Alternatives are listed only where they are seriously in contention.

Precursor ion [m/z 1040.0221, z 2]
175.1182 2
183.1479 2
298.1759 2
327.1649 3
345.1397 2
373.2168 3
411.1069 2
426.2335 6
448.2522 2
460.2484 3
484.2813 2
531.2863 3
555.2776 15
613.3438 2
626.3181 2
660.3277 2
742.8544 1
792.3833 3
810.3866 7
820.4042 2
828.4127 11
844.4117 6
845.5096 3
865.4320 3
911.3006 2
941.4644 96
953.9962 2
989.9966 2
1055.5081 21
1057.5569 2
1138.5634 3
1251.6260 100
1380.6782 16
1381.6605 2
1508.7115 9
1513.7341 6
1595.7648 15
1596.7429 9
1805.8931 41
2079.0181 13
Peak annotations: 175.12 is y1, 298.18 is int(PLS), 345.14 is int(SQE), 373.22 is y3, 426.23 is int(PLSQ), 460.25 is y4, 531.29 is y5, 555.28 is int(PLSQE), 626.32 is y12++, 660.33 is y6, 810.39 is b8-H2O, 828.41 is b8, 844.41 is y8, 941.46 is y9, 1055.51 is y10, 1138.56 is b11, 1251.63 is y12, 1380.68 is y13, 1508.71 is y14, 1595.76 is y15, 1805.89 is y17, 2079.02 is prec
Sequences that fit:
  ATTPLSQEPVNPPSEASPTR (0.99)
PTMs: none
Formula: C88H143N25O33
Monoisotopic mass: 2078.0280 Da
Share of listed intensity explained: 89%
Bond coverage: 13 of 19
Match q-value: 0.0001
Organism: Homo sapiens
Measured neutral mass: 2078.030 Da
Peptide ends: one end was not made by the enzyme
Stretches of unproven order: A1-T3, P4-L5, P9-V10, P13-S14, P18-T19

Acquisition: organism=Homo sapiens. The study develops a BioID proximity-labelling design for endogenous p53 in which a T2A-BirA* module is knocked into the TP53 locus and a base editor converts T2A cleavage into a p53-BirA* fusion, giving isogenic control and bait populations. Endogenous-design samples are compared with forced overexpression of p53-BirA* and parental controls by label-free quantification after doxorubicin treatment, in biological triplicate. Experimental condition: strain: HCT116; material: cells; treatment: doxorubicin and biotin; dose: doxorubicin 1 µM; biotin 50 µM; time: 24 h; medium: McCoy's 5A with dialyzed FBS; extract: streptavidin enrichment of biotinylated proteins. Digest: trypsin. Mass spectrometer used: Q Exactive. Where isotope peaks gave a fragment's charge, it was converted to its singly charged m/z.